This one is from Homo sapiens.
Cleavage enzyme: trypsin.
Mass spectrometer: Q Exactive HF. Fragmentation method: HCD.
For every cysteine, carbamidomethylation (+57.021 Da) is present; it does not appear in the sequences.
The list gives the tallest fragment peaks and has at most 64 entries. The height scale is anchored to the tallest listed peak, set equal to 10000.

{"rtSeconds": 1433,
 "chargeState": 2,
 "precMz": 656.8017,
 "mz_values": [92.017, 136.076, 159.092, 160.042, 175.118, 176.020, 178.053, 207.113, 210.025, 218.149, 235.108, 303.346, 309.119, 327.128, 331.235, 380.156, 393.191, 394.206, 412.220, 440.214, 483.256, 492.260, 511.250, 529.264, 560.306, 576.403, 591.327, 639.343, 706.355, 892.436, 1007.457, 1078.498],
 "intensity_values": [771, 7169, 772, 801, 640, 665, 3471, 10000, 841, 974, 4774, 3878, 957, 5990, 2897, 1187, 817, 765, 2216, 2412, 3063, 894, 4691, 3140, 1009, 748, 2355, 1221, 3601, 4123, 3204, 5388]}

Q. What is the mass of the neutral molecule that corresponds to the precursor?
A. 1311.589 Da [(m/z − 1.00728) × 2].

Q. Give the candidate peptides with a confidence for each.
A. AYADWDVVMSR, probability 0.99

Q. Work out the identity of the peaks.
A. 175.118 y1; 393.191 y3; 492.260 y4; 591.327 y5; 706.355 y6; 892.436 y7; 1007.457 y8; 1078.498 y9; 235.108 b2; 207.113 a2; 136.076 Y immonium; 159.092 W immonium

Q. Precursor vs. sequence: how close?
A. With a calculated m/z of 656.8032, the error comes to -2.2 ppm.